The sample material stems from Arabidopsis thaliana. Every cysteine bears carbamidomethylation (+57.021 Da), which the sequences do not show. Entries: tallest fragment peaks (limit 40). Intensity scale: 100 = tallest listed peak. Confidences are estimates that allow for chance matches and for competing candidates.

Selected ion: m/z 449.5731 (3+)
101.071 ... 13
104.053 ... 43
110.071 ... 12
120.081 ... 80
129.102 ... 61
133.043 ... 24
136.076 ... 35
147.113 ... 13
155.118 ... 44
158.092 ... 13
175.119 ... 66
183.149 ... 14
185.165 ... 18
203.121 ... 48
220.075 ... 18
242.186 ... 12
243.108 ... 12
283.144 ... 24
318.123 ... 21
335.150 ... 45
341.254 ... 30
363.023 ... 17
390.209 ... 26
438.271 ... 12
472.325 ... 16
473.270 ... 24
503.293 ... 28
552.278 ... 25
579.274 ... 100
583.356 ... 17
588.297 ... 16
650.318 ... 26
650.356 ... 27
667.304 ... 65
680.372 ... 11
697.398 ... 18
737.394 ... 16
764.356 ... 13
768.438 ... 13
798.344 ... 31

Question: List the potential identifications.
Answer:
  KLVNQNAMLCR	99%

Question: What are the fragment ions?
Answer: 101.071 -> immonium Q; 104.053 -> immonium M; 133.043 -> immonium C(cam); 158.092 -> y1-NH3; 175.119 -> y1; 242.186 -> b2; 318.123 -> y2-NH3; 335.150 -> y2; 341.254 -> b3; 438.271 -> b4-NH3; 579.274 -> y4; 583.356 -> b5; 680.372 -> b6-NH3; 697.398 -> b6; 764.356 -> y6; 768.438 -> b7

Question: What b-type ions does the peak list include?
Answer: b2, b3, b5, b6 and b7.